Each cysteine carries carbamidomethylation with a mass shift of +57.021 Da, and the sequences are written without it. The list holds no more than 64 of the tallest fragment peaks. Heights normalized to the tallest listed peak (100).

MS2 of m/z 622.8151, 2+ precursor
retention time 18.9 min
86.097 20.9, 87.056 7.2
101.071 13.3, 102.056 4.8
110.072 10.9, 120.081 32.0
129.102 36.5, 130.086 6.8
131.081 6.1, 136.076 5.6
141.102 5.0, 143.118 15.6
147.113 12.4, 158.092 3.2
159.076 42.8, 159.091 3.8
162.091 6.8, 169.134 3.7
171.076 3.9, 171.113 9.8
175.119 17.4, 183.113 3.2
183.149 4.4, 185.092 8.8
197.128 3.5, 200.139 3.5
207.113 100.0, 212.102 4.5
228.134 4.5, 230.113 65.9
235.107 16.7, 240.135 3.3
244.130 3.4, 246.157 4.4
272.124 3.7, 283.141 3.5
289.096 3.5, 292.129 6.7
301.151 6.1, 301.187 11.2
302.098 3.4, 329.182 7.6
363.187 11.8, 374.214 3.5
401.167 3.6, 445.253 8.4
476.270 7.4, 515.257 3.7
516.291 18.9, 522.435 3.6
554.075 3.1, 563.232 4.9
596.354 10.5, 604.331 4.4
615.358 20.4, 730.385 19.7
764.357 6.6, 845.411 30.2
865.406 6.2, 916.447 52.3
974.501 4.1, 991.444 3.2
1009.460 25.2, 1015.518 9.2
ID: TGAVADDVAAQAR
Probability correct: 0.99
Modifications: none | Backbone bonds with an ion: 11 of 12 | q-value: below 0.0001 | Measured neutral mass: 1243.616 Da | Residues the ladder does not order: T1-G2
Interpreted peaks: 175.119 y(1) +R; 246.157 y(2) +A; 374.214 y(3) +Q; 445.253 y(4) +A; 516.291 y(5) +A; 615.358 y(6) +V; 730.385 y(7) +D; 845.411 y(8) +D; 916.447 y(9) +A; 1015.518 y(10) +V; 159.076 b(2) +TG; 230.113 b(3) +A; 329.182 b(4) +V; 158.092 y(1)-NH3; 212.102 b(3)-H2O; 131.081 a(2); 301.187 a(4); 228.134 GAV internal; 302.098 ADD internal; 401.167 VADD internal; 101.071 Imm-Q

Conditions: Protease: trypsin. Data were collected with HCD fragmentation on Q Exactive HF.